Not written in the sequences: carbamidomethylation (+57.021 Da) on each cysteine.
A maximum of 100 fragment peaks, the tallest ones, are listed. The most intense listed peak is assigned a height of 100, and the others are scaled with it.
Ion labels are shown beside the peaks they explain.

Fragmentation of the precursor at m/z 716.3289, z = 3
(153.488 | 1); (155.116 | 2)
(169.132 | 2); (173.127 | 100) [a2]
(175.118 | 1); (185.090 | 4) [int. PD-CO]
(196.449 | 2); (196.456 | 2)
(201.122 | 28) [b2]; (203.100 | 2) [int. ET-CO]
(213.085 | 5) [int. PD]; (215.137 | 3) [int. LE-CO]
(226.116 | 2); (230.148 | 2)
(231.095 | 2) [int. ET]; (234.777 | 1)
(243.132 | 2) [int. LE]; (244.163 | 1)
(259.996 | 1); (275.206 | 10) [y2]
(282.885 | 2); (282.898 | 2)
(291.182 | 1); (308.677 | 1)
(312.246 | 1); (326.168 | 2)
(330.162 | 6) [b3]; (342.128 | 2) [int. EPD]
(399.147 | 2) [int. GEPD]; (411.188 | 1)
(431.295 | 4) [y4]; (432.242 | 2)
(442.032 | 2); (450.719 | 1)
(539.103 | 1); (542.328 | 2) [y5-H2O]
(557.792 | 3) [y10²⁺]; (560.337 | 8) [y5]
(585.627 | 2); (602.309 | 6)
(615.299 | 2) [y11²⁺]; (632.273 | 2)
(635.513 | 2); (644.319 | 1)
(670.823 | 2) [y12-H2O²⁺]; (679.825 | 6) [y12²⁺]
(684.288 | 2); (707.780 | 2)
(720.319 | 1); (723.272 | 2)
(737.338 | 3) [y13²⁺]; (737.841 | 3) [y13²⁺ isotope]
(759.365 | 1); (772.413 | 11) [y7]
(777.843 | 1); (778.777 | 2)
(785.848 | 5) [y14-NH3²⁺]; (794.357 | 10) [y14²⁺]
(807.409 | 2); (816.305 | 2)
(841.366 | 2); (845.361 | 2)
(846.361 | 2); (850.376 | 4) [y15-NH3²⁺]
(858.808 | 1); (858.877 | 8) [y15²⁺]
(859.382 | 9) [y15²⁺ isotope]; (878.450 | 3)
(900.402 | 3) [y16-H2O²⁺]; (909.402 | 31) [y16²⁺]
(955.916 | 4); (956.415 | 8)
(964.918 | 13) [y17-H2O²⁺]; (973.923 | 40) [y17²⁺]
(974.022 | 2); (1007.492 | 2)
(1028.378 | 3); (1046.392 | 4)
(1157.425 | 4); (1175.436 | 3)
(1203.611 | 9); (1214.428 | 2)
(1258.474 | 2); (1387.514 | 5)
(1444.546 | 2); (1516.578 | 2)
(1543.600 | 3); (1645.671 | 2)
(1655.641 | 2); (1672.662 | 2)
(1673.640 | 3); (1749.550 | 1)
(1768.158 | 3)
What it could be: {"SLETENDEDRGEPDEGVKK": 0.99}
PTMs: none
Calculated monoisotopic mass: 2145.9662 Da
Mass error: -0.6 ppm
Bond coverage: 12 of 18
Protein: von Willebrand factor A domain-containing protein 5A-like (LOC115566878, A0A671W736)
Protein's organism: Sparus aurata
Measured neutral mass: 2145.965 Da
Apparently also in the isolation window: TKPVEAAGSSTGSIK [z=2] - 230.148: b2, 807.409: y9, 878.450: y10, 1007.492: y11, 1203.611: y13

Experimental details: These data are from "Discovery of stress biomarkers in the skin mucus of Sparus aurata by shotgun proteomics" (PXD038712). Sample origin: Sparus aurata. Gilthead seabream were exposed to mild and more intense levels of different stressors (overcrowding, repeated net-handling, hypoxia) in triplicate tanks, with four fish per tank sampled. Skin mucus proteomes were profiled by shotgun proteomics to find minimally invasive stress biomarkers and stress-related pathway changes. Sample conditions: material: skin mucus; treatment: repeated net-handling. The proteins underwent trypsin digestion. MS/MS acquired on Q Exactive.